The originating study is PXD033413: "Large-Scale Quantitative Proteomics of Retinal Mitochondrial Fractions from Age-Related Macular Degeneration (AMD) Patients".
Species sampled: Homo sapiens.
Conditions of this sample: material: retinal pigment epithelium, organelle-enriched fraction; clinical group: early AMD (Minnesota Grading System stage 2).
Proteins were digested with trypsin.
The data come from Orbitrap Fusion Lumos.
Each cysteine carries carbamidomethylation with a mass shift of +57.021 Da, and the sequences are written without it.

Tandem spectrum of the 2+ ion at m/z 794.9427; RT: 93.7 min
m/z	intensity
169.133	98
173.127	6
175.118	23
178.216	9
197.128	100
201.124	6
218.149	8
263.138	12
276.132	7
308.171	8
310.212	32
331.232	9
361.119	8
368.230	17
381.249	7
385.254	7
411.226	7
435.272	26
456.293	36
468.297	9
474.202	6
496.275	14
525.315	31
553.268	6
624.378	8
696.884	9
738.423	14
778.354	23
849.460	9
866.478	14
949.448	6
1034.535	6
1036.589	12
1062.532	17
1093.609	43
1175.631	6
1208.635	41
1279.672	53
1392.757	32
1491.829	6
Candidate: PVIADGGIQNVGHIAK (high, 99%)
Formula: C70H117N21O21
Calculated monoisotopic mass: 1587.8733 Da
Explained intensity: 71%
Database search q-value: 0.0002
Protein's organism: Homo sapiens
Cleavage: one end was not made by the enzyme
Order not shown by the fragments: G7-I8, A15-K16
Labelled peaks: 169.133 a2 | 197.128 b2 | 201.124 y2-NH3 | 218.149 y2 | 308.171 int. GHI | 310.212 b3 | 331.232 y3 | 381.249 b4 | 468.297 y4 | 496.275 b5 | 525.315 y5 | 624.378 y6 | 696.884 y14++ | 738.423 y7 | 849.460 y8-NH3 | 866.478 y8 | 1036.589 y10 | 1093.609 y11 | 1208.635 y12 | 1279.672 y13 | 1392.757 y14 | 1491.829 y15